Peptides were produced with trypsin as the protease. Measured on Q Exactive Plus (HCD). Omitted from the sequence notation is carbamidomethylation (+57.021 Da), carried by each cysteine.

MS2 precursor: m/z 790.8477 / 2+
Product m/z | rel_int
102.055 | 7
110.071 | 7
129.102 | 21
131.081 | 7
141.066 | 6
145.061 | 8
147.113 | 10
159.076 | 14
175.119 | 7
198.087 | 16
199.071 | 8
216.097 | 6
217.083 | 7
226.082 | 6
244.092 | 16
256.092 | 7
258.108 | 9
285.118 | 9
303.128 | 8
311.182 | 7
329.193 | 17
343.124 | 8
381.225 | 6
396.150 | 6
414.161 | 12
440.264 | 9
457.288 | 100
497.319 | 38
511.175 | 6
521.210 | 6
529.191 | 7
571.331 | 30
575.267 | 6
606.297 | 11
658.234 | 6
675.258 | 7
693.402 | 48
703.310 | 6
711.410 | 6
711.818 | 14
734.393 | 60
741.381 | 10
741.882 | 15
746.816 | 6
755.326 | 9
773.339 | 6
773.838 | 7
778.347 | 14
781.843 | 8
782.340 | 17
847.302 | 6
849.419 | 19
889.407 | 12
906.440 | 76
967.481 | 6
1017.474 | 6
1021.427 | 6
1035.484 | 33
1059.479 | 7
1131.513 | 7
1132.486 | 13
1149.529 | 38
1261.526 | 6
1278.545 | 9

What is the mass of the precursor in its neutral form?
1579.681 Da, obtained as 2 × (m/z − 1.00728).

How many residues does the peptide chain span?
A total of 15 residues.

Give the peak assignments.
147.11: y(1)
457.29: y(4)
571.33: y(5)
734.39: y(6)
849.42: y(7)
906.44: y(8)
1035.48: y(9)
1149.53: y(10)
575.27: y(10)²⁺
711.82: y(13)²⁺
755.33: y(14)²⁺
159.08: b(2)
216.10: b(3)
303.13: b(4)
675.26: b(7)
847.30: b(9)
129.10: y(1)-H2O
440.26: y(4)-NH3
889.41: y(8)-NH3
1017.47: y(9)-H2O
1131.51: y(10)-H2O
746.82: y(14)-NH3²⁺
141.07: b(2)-H2O
198.09: b(3)-H2O
285.12: b(4)-H2O
414.16: b(5)-H2O
529.19: b(6)-NH3
658.23: b(7)-NH3
131.08: a(2)
781.84: prec-H2O²⁺
782.34: prec-NH3²⁺
145.06: internal SG
199.07: internal SE-H2O
217.08: internal SE
226.08: internal EN-H2O
244.09: internal EN
311.18: internal PGR
102.06: E immonium

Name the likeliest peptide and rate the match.
ASGSENEGDYNPGRK
Probability correct: 99%